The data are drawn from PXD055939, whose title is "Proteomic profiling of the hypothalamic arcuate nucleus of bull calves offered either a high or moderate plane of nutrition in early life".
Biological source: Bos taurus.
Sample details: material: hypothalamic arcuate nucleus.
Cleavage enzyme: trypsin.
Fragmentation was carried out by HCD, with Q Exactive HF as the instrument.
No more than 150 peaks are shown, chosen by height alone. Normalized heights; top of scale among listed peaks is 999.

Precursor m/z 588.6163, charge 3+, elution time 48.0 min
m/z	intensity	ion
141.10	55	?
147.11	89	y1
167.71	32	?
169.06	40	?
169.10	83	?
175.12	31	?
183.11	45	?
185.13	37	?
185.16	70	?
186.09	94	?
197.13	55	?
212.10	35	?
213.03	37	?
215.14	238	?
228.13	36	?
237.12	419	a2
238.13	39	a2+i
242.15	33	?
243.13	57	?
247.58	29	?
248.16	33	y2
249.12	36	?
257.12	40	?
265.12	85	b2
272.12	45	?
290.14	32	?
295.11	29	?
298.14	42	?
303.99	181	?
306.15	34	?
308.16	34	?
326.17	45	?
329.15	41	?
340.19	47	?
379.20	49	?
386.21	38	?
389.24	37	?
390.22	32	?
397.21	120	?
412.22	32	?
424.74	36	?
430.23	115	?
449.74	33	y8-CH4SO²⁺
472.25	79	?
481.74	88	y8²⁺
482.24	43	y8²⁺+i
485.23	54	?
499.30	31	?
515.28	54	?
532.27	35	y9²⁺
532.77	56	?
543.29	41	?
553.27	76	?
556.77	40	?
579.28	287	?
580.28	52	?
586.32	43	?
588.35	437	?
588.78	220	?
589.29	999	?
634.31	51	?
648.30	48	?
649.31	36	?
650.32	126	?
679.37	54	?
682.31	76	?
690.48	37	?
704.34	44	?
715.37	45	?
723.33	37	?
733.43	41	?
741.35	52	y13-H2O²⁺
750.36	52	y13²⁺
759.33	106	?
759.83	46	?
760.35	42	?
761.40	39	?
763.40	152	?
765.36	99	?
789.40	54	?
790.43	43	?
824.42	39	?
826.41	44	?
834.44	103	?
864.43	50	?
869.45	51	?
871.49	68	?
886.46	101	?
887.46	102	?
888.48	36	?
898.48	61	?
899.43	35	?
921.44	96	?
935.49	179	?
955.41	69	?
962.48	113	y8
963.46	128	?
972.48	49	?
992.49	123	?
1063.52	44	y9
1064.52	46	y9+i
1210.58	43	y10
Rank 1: TYSTTFTPM[Oxidation]YHAVTK (confidence 0.90)
Modified residues: oxidation on M9; Theoretical neutral mass: 1762.8236 Da; Protein match: Glutathione reductase (GSR, E1BKZ1); Species: Bos taurus; Neutral mass: 1762.827 Da; Residues whose order the peaks leave open: T1-Y2, S3-T5, P8-V13
Likely also present: EITALAPSTM[Oxidation]K (2+), giving 243.13 = b2; 579.28 = y5; 650.32 = y6; 763.40 = y7; 834.44 = y8; 935.49 = y9